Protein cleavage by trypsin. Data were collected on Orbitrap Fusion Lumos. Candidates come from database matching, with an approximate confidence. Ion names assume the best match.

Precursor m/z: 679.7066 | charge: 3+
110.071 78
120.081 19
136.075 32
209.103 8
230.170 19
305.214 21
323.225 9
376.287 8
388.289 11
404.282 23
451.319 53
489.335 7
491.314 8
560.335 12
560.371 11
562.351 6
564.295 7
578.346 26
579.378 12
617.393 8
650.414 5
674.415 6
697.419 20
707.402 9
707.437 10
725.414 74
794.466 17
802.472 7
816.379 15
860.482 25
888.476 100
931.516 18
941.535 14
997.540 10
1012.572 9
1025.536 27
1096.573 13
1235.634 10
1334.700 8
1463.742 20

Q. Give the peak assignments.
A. {"imm. H": 110.071, "imm. F": 120.081, "imm. Y": 136.075, "int HA": 209.103, "tag ion": 305.214, "a1": 376.287, "b1": 404.282, "y1": 451.319, "b2": 491.314, "b3-18": 560.335, "y2-17": 562.351, "b3": 578.346, "y2": 579.378, "y3": 650.414, "a4": 697.419, "b4-18": 707.402, "y4": 707.437, "b4": 725.414, "y5": 794.466, "a5": 860.482, "b5": 888.476, "y6": 941.535, "a6": 997.540, "y7": 1012.572, "b6": 1025.536, "b7": 1096.573}

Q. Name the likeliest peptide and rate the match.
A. (+304.21)-VSSFYHAFSGAQK(+304.21), high, 99%

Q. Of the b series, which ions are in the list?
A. b1, b2, b3, b4, b5, b6 and b7.